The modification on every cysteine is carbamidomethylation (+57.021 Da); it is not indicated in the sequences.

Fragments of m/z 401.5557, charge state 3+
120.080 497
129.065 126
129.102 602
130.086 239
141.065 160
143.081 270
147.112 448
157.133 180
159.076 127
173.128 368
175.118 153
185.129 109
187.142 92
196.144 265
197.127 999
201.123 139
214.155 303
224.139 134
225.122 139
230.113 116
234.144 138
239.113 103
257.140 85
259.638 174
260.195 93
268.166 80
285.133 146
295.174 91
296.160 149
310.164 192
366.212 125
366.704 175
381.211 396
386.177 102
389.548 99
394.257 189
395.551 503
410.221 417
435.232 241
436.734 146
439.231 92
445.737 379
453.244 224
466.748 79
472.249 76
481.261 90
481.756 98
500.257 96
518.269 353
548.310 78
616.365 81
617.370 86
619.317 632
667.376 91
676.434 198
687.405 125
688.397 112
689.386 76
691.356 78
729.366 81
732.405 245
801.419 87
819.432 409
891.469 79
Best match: QLAASLTHFSK (99%)
Modifications: none
Molecular formula: C54H87N15O16
Calculated mass: 1201.6455 Da
Intensity explained: 73%
Cleavages seen: 9 of 10
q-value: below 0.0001
From protein: Dynein heavy chain, cytoplasmic (dhc-1, Q19020)
Protein positions: 1682-1692
Neutral mass: 1201.645 Da
Labelled peaks:
120.080 497 imm. F
129.065 126 ?
129.102 602 y1-H2O
130.086 239 y1-NH3
141.065 160 int. AS-H2O
143.081 270 int. AA
147.112 448 y1
157.133 180 int. LA-CO
159.076 127 int. AS
173.128 368 int. SL-CO
175.118 153 ?
185.129 109 int. LA
187.142 92 ?
196.144 265 ?
197.127 999 ?
201.123 139 int. SL
214.155 303 a2
224.139 134 b2-H2O
225.122 139 b2-NH3
230.113 116 int. AAS
234.144 138 y2
239.113 103 int. TH
257.140 85 int. HF-CO
259.638 174 y4++
260.195 93 ?
268.166 80 ?
285.133 146 int. HF
295.174 91 b3-H2O
296.160 149 b3-NH3
310.164 192 y5++
366.212 125 b4-H2O
366.704 175 y6++
381.211 396 y3
386.177 102 int. THF
389.548 99 ?
394.257 189 ?
395.551 503 p-H2O+++
410.221 417 y7++
435.232 241 ?
436.734 146 y8-H2O++
439.231 92 int. SLTH
445.737 379 y8++
453.244 224 b5-H2O
466.748 79 ?
472.249 76 y9-H2O++
481.261 90 y9++
481.756 98 ?
500.257 96 y4-H2O
518.269 353 y4
548.310 78 ?
616.365 81 ?
617.370 86 ?
619.317 632 y5
667.376 91 b7-H2O
676.434 198 ?
687.405 125 ?
688.397 112 ?
689.386 76 ?
691.356 78 ?
729.366 81 ?
732.405 245 y6
801.419 87 y7-H2O
819.432 409 y7
891.469 79 ?

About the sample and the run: The sample material stems from Caenorhabditis elegans. Immunoprecipitation-mass spectrometry was used to identify protein components of PGL granules in heat-stressed Caenorhabditis elegans embryos. GFP::PGL-3 was pulled down with GFP-Trap beads from extracts of embryos grown at 26 °C and compared with a GFP-only control pull-down. Protease used: trypsin. Acquisition: HCD on Orbitrap Exploris 480.